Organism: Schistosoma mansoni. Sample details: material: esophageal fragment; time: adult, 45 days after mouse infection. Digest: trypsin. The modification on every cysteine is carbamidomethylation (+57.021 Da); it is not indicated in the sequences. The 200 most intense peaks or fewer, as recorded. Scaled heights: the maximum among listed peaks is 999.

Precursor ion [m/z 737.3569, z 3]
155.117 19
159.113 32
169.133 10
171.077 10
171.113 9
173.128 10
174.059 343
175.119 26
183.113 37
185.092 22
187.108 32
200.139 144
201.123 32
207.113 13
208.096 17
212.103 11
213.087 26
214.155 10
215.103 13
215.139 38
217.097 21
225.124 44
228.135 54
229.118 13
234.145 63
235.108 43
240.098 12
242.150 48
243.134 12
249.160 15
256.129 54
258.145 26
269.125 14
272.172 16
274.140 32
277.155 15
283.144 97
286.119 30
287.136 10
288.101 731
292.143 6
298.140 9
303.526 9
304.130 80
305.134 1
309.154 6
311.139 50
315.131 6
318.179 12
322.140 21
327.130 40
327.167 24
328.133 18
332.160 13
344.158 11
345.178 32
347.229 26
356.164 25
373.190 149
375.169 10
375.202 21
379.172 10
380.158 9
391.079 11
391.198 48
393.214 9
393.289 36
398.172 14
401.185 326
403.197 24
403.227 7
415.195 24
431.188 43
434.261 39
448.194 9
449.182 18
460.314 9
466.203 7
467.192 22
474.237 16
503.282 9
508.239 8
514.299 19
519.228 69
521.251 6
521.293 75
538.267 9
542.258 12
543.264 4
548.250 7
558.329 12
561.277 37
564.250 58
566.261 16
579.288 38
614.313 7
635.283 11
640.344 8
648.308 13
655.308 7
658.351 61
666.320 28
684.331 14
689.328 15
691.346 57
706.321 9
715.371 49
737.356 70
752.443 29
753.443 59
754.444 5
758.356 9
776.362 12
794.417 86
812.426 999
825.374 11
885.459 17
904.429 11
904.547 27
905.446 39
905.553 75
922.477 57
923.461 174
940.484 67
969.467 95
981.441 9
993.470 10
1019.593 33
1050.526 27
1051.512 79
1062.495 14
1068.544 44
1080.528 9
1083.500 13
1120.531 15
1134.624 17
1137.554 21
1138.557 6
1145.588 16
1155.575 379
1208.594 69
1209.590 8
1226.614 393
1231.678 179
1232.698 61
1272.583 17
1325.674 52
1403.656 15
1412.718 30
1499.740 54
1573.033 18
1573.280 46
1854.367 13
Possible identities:
#1 [+42.0106]-MNLYFSSVASQQPGHSSLSK 99%
Modified residues: acetylation on the N-terminus
Chemical formula: C96H148N26O32S
Monoisotopic mass: 2209.0474 Da
Mass error: +0.7 ppm
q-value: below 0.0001
Source protein: PDZ domain-containing protein (A0A3Q0KF90)
Protein positions: 1-20
Fragment assignments: 812.43 -> y8, 288.10 -> b2, 1226.61 -> y12, 1155.58 -> y11, 174.06 -> b1, 401.19 -> b3, 923.46 -> y9-17, 373.19 -> a3, 200.14 -> internal NL-28, 283.14 -> internal YF-28, 794.42 -> y8-18, 304.13 -> internal FSS-18, 1051.51 -> y10-17, 521.29 -> y5, 737.36 -> precursor^3, 1208.59 -> y12-18, 940.48 -> y9, 234.15 -> y2, 658.35 -> y6, 564.25 -> b4, 922.48 -> y9-18, 1499.74 -> y15, 228.14 -> internal NL, 256.13 -> internal SSV-18, 1325.67 -> y13, 311.14 -> internal YF, 715.37 -> y7, 391.20 -> internal NLY, 1068.54 -> y10, 235.11 -> internal FS, 905.45 -> y17^2, 434.26 -> y4, 579.29 -> internal PGHSSL, 183.11 -> internal SL-18, 274.14 -> internal SSV, 345.18 -> internal SSVA, 201.12 -> internal SL, 159.11 -> internal SV-28, 187.11 -> internal SV, 1412.72 -> y14, 1050.53 -> y10-18, 347.23 -> y3, 258.15 -> internal SVA, 415.20 -> internal ASQQ, 217.10 -> internal FS-18, 322.14 -> internal FSS, 249.16 -> internal LY-28, 277.16 -> internal LY, 398.17 -> internal YFS, 269.13 -> internal ASQ-18, 207.11 -> internal FS-28, 344.16 -> internal SQQ, 173.13 -> internal SL-28, 379.17 -> internal PGHS, 287.14 -> internal ASQ, 538.27 -> internal NLYF, 171.11 -> internal VA, 380.16 -> internal YFS-18, 503.28 -> y5-18, 1209.59 -> y12-18 iso1, 640.34 -> y6-18, 466.20 -> internal PGHSS, 292.14 -> internal PGH, 305.13 -> internal FSS-18 iso1